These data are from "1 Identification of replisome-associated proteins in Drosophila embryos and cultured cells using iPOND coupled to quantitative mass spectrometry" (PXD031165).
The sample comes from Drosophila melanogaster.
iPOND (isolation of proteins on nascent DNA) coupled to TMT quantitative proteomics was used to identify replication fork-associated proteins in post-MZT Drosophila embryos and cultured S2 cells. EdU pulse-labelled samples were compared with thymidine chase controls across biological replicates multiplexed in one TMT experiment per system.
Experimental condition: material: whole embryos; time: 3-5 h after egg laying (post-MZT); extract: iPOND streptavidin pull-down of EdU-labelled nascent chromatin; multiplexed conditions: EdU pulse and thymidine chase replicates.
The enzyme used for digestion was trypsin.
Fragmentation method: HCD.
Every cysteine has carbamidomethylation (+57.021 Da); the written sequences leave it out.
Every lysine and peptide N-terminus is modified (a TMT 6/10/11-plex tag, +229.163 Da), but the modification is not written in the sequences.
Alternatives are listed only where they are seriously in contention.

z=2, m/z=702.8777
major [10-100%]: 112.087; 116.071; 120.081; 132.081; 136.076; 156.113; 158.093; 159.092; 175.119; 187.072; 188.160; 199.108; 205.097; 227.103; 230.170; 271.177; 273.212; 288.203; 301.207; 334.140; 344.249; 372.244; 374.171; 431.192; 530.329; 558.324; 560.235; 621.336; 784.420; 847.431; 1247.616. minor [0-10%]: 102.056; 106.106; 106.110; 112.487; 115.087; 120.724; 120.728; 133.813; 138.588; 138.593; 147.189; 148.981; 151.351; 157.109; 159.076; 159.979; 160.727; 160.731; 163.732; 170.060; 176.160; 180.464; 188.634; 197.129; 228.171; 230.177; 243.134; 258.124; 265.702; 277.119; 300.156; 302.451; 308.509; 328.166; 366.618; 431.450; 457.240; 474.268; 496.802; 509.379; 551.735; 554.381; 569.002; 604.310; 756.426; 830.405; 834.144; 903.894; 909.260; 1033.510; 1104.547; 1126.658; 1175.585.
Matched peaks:
- 175.12: y1
- 288.20: y2
- 474.27: y4
- 621.34: y5
- 847.43: y7
- 1033.51: y8
- 1104.55: y9
- 301.21: b1
- 372.24: b2
- 558.32: b3
- 784.42: b5
- 157.11: y1-18
- 158.09: y1-17
- 271.18: y2-17
- 457.24: y4-17
- 604.31: y5-17
- 830.41: y7-17
- 273.21: a1
- 344.25: a2
- 530.33: a3
- 756.43: a5
- 159.08: internal GE-28
- 187.07: internal GE
- 199.11: internal PE-28
- 205.10: internal FG
- 227.10: internal PE
- 243.13: internal EL
- 258.12: internal AW
- 277.12: internal EF
- 300.16: internal GEL
- 334.14: internal EFG
- 374.17: internal PEF
- 431.19: internal PEFG
- 560.24: internal PEFGE
- 102.06: imm. E
- 112.09: imm. R-17
- 120.08: imm. F
- 159.09: imm. W
- 230.17: tag ion
Top hit: AAWPEFGELR (99%)
Modifications: only the fixed ones
Molecular formula: C63[13C]4H98N15[15N]O17
Share of listed intensity explained: 75%
Taxon: Drosophila melanogaster
Order not shown by the fragments: P4-E5, G7-E8